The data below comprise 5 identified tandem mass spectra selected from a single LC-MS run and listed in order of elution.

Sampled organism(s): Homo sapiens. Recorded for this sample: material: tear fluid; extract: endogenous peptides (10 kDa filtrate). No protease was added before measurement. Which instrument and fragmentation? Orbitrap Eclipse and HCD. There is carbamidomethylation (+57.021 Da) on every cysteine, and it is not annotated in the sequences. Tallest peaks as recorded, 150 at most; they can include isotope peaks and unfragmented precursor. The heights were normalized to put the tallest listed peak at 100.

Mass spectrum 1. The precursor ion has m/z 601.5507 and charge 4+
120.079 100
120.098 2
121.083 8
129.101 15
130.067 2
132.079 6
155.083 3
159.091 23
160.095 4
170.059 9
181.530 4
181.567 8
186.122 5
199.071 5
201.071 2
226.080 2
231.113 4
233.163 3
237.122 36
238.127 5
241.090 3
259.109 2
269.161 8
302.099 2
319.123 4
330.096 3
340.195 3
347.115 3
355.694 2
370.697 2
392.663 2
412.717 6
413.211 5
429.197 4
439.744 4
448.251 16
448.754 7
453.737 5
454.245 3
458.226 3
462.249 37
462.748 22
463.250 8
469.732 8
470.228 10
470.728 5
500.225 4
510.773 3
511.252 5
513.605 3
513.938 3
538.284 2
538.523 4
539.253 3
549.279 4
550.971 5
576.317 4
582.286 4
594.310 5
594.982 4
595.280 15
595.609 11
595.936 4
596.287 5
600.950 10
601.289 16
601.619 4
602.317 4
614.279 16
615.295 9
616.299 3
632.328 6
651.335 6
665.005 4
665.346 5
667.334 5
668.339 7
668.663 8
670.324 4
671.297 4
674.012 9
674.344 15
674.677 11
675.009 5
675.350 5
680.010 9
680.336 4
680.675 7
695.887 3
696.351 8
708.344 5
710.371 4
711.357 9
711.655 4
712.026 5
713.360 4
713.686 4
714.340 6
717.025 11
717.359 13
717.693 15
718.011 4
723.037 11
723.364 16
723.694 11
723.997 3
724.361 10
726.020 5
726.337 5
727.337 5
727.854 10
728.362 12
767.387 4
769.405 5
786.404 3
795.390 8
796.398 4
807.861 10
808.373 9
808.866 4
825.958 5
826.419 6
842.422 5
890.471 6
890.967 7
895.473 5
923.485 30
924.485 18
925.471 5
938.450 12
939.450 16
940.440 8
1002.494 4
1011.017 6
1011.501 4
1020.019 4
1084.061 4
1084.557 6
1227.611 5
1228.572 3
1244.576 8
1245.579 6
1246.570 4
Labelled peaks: 120.079 b3-H2O++, 237.122 y2, 238.127 y2 iso1, 355.694 b7++, 412.717 b9++, 453.737 b10-NH3++, 462.249 b10++, 462.748 b10++ iso1, 463.250 b10++ iso2, 510.773 b11++, 550.971 b17+++, 680.010 b21+++, 695.887 b15++, 710.371 b7, 723.037 b22+++, 767.387 b8, 769.405 b16++, 825.958 b17++, 890.471 b18++, 890.967 b18++ iso1, 923.485 b10, 924.485 b10 iso1, 1011.017 b21-NH3++, 1084.061 b22++, 1084.557 b22++ iso1
Sequence: KAGKGMHGGVPGGKQFIENGSEFA
Posterior probability: 90%
Modified residues: none; Backbone bonds with an ion: 11 of 23

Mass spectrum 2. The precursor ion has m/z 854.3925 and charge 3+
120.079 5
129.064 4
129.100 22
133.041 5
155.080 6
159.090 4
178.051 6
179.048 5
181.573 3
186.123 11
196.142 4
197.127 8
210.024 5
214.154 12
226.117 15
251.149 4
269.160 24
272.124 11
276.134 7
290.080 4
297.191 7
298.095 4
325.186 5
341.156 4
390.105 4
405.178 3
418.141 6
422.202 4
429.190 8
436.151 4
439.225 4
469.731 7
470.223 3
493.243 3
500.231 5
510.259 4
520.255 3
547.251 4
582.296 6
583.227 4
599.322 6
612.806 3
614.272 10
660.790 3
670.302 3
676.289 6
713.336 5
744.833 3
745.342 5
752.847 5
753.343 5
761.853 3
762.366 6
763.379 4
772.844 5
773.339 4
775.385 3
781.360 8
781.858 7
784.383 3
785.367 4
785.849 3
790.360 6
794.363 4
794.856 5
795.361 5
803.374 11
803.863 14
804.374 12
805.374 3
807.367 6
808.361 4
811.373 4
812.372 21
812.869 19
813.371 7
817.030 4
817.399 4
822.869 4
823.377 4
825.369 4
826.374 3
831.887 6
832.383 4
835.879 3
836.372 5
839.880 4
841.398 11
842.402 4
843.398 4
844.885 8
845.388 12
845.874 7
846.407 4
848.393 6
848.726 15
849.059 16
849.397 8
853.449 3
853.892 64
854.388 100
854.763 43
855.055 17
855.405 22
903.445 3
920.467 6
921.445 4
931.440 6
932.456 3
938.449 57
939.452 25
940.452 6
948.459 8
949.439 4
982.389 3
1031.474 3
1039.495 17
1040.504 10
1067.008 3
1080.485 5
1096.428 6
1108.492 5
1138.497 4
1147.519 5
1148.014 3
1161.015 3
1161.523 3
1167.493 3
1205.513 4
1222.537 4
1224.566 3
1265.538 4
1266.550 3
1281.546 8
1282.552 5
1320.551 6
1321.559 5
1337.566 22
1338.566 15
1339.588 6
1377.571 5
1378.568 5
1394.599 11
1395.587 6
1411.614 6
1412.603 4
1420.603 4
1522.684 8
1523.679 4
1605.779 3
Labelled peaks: 129.064 int. GA, 133.041 immonium C(cam), 155.080 int. PG, 159.090 immonium W, 186.123 int. GK, 214.154 a2, 226.117 int. PGA, 251.149 y2-H2O, 269.160 y2, 298.095 int. CH, 325.186 int. PGAV, 390.105 int. CND, 429.190 y3, 469.731 y9++, 500.231 y4, 520.255 y10++, 582.296 b5-NH3, 599.322 b5, 612.806 y12++, 614.272 y5, 713.336 y6, 752.847 b12-H2O++, 753.343 b12-NH3++, 761.853 b12++, 784.383 y7, 803.374 b13-H2O++, 803.863 b13-NH3++, 807.367 y15++, 812.372 b13++, 812.869 b13++ iso1, 813.371 b13++ iso2, 841.398 y8, 842.402 y8 iso1, 843.398 y8 iso2, 848.393 p-H2O+++, 848.726 p-NH3+++, 849.059 p-NH3+++ iso1, 849.397 p-NH3+++ iso2, 920.467 a7, 931.440 b7-NH3, 938.449 y9, 939.452 y9 iso1, 940.452 y9 iso2, 948.459 b7, 1031.474 b18++, 1039.495 y10, 1040.504 y10 iso1, 1067.008 b19++, 1108.492 b8, 1138.497 b20-NH3++, 1205.513 b9-NH3, 1222.537 b9, 1320.551 b10-NH3, 1321.559 b10-NH3 iso1, 1337.566 b10, 1338.566 b10 iso1, 1377.571 b11-NH3, 1378.568 b11-NH3 iso1, 1394.599 b11, 1522.684 b12, 1523.679 b12 iso1
Sequence: QINSRYWCNDGKTPGAVNACHL
Posterior probability: 99%
Modified residues: only the fixed ones; Backbone bonds with an ion: 15 of 21

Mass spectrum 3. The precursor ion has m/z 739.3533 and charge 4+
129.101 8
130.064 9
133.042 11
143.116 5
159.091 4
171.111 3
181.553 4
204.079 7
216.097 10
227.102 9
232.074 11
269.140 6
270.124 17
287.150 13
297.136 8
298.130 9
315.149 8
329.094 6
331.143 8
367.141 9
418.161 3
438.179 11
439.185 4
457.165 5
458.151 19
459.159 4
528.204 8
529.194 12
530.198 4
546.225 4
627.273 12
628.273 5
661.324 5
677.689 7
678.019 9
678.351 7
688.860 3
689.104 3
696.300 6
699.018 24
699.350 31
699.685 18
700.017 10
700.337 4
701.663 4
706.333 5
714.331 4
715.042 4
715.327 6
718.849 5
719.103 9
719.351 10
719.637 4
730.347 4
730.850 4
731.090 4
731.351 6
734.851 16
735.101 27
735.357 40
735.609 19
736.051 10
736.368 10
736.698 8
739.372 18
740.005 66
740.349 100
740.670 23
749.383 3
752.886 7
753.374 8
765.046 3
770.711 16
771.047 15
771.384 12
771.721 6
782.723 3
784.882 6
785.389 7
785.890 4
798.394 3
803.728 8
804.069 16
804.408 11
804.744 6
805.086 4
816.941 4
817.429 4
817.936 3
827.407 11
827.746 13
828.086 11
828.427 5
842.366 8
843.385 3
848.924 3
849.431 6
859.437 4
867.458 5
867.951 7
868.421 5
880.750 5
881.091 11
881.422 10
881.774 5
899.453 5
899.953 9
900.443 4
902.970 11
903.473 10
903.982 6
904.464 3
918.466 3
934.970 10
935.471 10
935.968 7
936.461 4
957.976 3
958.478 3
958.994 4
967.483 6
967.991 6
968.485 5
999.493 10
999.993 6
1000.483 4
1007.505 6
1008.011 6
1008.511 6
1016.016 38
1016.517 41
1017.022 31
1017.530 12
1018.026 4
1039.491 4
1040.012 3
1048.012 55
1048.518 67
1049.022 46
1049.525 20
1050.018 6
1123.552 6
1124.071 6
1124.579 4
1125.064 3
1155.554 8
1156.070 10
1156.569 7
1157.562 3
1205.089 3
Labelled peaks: 133.042 immonium C(cam), 159.091 immonium W, 287.150 a2, 297.136 b2-H2O, 315.149 b2, 331.143 int. CAV, 457.165 b3-H2O, 458.151 b3-NH3, 459.159 b3-NH3 iso1, 528.204 b4-H2O, 529.194 b4-NH3, 530.198 b4-NH3 iso1, 627.273 b5-H2O, 628.273 b5-H2O iso1, 699.018 y16+++, 699.350 y16+++ iso1, 699.685 y16+++ iso2, 700.017 y16+++ iso3, 734.851 p-H2O++++, 735.101 p-NH3++++, 735.357 p-NH3++++ iso1, 735.609 p-NH3++++ iso2, 770.711 y18+++, 771.047 y18+++ iso1, 771.384 y18+++ iso2, 771.721 y18+++ iso3, 784.882 y11++, 785.389 y11++ iso1, 785.890 y11++ iso2, 803.728 y19+++, 804.069 y19+++ iso1, 804.408 y19+++ iso2, 804.744 y19+++ iso3, 827.407 y20+++, 827.746 y20+++ iso1, 828.086 y20+++ iso2, 828.427 y20+++ iso3, 842.366 b7-H2O, 848.924 y12++, 849.431 y12++ iso1, 880.750 y21+++, 881.091 y21+++ iso1, 881.422 y21+++ iso2, 899.453 y13++, 899.953 y13++ iso1, 902.970 y14-CH4SO++, 903.473 y14-CH4SO++ iso1, 903.982 y14-CH4SO++ iso2, 934.970 y14++, 935.471 y14++ iso1, 935.968 y14++ iso2, 999.493 y15++, 999.993 y15++ iso1, 1016.016 y16-CH4SO++, 1016.517 y16-CH4SO++ iso1, 1017.022 y16-CH4SO++ iso2, 1017.530 y16-CH4SO++ iso3, 1039.491 y16-NH3++, 1048.012 y16++, 1048.518 y16++ iso1, 1049.022 y16++ iso2, 1049.525 y16++ iso3, 1155.554 y18++, 1205.089 y19++
Sequence: QWCAVSQPEATKCFQWQRNM[+15.9949]RKV
Posterior probability: 90%
Modified residues: oxidation on M20; Backbone bonds with an ion: 10 of 22

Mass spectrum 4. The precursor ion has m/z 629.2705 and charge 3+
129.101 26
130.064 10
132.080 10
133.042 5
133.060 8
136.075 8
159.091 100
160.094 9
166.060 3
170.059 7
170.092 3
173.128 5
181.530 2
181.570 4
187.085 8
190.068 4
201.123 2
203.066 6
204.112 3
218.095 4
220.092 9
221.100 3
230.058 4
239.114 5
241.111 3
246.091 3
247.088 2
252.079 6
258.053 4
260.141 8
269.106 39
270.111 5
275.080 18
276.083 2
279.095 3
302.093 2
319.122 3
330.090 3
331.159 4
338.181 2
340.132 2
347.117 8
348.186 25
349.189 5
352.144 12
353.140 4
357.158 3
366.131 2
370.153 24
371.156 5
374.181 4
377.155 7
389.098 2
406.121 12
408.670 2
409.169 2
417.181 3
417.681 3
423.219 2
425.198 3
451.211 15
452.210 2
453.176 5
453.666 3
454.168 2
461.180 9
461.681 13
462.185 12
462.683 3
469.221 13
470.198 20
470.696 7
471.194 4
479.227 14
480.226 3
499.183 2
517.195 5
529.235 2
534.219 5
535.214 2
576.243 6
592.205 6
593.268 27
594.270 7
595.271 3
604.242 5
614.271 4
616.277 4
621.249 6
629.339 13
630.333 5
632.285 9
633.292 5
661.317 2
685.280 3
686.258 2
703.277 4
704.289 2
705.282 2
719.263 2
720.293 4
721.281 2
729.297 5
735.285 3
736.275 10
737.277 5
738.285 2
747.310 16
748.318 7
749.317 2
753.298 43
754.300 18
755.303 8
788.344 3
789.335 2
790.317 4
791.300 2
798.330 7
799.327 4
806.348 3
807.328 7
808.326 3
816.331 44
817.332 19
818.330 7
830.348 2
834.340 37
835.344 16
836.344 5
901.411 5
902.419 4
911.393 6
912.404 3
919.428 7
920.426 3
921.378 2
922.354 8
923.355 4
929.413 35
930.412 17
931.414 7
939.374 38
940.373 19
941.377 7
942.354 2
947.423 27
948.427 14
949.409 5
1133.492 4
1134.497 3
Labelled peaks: 133.042 immonium C(cam), 133.060 y1, 136.075 immonium Y, 159.091 immonium W, 160.094 immonium W iso1, 173.128 int. TV-CO, 201.123 int. TV, 203.066 y2-NH3, 218.095 int. NM-CO, 220.092 y2, 221.100 int. HT-H2O, 239.114 int. HT, 241.111 a2, 246.091 int. NM, 260.141 int. MK, 269.106 b2, 270.111 b2 iso1, 275.080 int. CN, 276.083 int. CN iso1, 279.095 int. YD, 319.122 int. WC-CO, 331.159 y3-NH3, 338.181 int. HTV, 347.117 int. WC, 348.186 y3, 349.189 y3 iso1, 352.144 b3-H2O, 366.131 int. YDS, 370.153 b3, 371.156 b3 iso1, 374.181 int. NMK, 377.155 y6++, 406.121 int. CNM, 408.670 b7-H2O++, 409.169 b7-H2O++ iso1, 451.211 b4-H2O, 452.210 b4-H2O iso1, 461.681 y7-NH3++, 462.185 y7-NH3++ iso1, 462.683 y7-NH3++ iso2, 469.221 b4, 470.198 y7++, 470.696 y7++ iso1, 471.194 y7++ iso2, 479.227 y4, 480.226 y4 iso1, 576.243 y5-NH3, 593.268 y5, 594.270 y5 iso1, 595.271 y5 iso2, 614.271 b5-H2O, 632.285 b5, 633.292 b5 iso1, 704.289 b11++, 729.297 b6-H2O, 735.285 y6-H2O, 736.275 y6-NH3, 737.277 y6-NH3 iso1, 738.285 y6-NH3 iso2, 747.310 b6, 748.318 b6 iso1, 749.317 b6 iso2, 753.298 y6, 754.300 y6 iso1, 755.303 y6 iso2, 806.348 a7, 816.331 b7-H2O, 817.332 b7-H2O iso1, 818.330 b7-H2O iso2, 834.340 b7, 835.344 b7 iso1, 836.344 b7 iso2, 919.428 a8, 920.426 a8 iso1, 922.354 y7-NH3, 923.355 y7-NH3 iso1, 929.413 b8-H2O, 930.412 b8-H2O iso1, 931.414 b8-H2O iso2, 939.374 y7, 940.373 y7 iso1, 941.377 y7 iso2, 947.423 b8, 948.427 b8 iso1, 1133.492 b9, 1134.497 b9 iso1
Sequence: MHTVYDSIWCNMKSN
Posterior probability: 99%
Modified residues: only the fixed ones; Backbone bonds with an ion: 13 of 14

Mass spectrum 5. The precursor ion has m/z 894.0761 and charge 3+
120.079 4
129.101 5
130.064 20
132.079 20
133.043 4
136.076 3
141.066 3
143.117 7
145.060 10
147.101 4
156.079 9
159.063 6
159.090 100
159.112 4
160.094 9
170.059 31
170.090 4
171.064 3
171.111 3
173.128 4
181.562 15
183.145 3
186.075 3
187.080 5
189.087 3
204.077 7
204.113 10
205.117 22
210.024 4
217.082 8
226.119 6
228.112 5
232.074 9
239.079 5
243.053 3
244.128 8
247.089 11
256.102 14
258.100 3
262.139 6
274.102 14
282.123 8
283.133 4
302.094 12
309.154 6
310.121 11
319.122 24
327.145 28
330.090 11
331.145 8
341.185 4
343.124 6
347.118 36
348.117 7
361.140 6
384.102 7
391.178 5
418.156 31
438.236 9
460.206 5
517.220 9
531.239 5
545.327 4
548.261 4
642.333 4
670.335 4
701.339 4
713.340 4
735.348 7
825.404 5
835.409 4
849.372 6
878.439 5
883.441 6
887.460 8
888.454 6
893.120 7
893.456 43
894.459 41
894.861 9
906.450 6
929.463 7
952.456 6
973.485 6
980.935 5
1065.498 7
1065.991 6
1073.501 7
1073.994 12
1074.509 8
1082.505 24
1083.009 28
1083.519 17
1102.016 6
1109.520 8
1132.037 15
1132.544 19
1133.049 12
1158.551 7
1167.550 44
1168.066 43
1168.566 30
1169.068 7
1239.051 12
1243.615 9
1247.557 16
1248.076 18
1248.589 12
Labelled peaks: 133.043 immonium C(cam), 143.117 int. AV-CO, 145.060 int. SG, 159.090 immonium W, 160.094 immonium W iso1, 171.111 int. AV, 189.087 int. SE-CO, 205.117 y2, 217.082 int. SE, 232.074 int. CA, 244.128 y3-H2O, 262.139 y3, 274.102 int. SEG, 319.122 a2, 347.118 b2, 348.117 b2 iso1, 391.178 y4, 418.156 b3, 460.206 y5-H2O, 517.220 b4, 670.335 b11-H2O++, 735.348 y8, 1073.501 y19-H2O++, 1073.994 y19-NH3++, 1082.505 y19++, 1083.009 y19++ iso1, 1083.519 y19++ iso2, 1102.016 b18++, 1132.037 y20++, 1132.544 y20++ iso1, 1133.049 y20++ iso2, 1158.551 y21-H2O++, 1167.550 y21++, 1239.051 y22-NH3++, 1247.557 y22++
Sequence: WCAVGEQELRKCNQWSGLSEGSV
Posterior probability: 90%
Modified residues: only the fixed ones; Backbone bonds with an ion: 9 of 22